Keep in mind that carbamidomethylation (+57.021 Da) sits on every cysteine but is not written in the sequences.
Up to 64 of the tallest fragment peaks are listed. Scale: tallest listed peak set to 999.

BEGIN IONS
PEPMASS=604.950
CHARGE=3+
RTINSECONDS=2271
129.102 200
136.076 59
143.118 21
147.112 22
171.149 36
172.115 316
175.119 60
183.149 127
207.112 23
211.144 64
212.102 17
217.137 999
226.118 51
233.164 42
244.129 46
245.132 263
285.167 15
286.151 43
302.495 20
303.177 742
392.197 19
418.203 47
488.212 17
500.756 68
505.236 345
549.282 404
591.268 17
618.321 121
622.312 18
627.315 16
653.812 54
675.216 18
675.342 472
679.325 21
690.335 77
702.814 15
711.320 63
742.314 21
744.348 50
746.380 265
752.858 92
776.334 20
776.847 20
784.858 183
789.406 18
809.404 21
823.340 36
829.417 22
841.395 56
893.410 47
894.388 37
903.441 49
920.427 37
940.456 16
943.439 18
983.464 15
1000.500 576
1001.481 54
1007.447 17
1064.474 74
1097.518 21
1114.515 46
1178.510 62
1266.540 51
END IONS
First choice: MLFDKNGNM(ox)AGISDQR (0.99)
Monoisotopic mass: 1811.8295 Da
Matched intensity: 62%
Cleavages seen: 15 of 15
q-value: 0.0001
Stretches of unproven order: none
Assigned peaks: 175.119: y1, 217.137: a2, 244.129: internal DK, 245.132: b2, 285.167: y2-H2O, 286.151: y2-NH3, 303.177: y2, 392.197: b3, 418.203: y3, 488.212: y4-NH3, 505.236: y4, 618.321: y5, 653.812: y12^2, 675.342: y6, 679.325: y13-CH4SO^2, 702.814: y13-NH3^2, 711.320: y13^2, 746.380: y7, 752.858: y14-CH4SO^2, 776.334: y14-NH3^2, 784.858: y14^2, 809.404: y15-CH4SO^2, 829.417: y8-CH4SO, 841.395: y15^2, 893.410: y8, 920.427: b8, 1007.447: y9, 1064.474: y10, 1114.515: y11-CH4SO, 1178.510: y11

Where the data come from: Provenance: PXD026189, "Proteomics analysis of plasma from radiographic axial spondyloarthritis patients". Taxon: Homo sapiens. Experimental condition: material: depleted plasma; time: baseline; treatment: none (pre-treatment); clinical group: axial spondyloarthritis, non-responder. Cleaved with trypsin. Run on Q Exactive HF.